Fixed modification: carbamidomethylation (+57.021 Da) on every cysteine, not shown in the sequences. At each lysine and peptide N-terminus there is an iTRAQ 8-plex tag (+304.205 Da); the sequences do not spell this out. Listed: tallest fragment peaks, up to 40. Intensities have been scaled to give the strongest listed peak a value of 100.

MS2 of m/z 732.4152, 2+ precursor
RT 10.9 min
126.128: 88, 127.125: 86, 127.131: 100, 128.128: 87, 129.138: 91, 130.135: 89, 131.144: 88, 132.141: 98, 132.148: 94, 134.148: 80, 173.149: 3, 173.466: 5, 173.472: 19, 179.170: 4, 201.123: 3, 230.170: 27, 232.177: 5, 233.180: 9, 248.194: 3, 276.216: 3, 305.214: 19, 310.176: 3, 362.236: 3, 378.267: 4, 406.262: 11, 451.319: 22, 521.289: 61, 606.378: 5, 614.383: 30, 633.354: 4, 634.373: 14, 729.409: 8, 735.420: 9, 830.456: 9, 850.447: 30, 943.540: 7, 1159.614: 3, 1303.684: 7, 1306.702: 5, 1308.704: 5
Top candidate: TDITDYK
Est. probability: 0.99
Modified residues: only the fixed ones | Precursor mass error: +2.0 ppm | Cleavages seen: 6 of 6 | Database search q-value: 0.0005 | Source protein: Cystathionine beta-synthase (CYS4, P32582) | Position in protein: 236-242 | Measured neutral mass: 1462.816 Da | Order not fixed by the main ion series: none
Fragment ions:
305.21	whole tag
378.27	a(1)
406.26	b(1)
451.32	y(1)
521.29	b(2)
606.38	a(3)
614.38	y(2)
634.37	b(3)
729.41	y(3)
735.42	b(4)
830.46	y(4)
850.45	b(5)
943.54	y(5)

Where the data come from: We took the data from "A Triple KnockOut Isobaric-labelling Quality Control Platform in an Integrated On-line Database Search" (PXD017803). The sample was obtained from Saccharomyces cerevisiae. The peptides come from proteins digested with trypsin. The fragments were produced by HCD.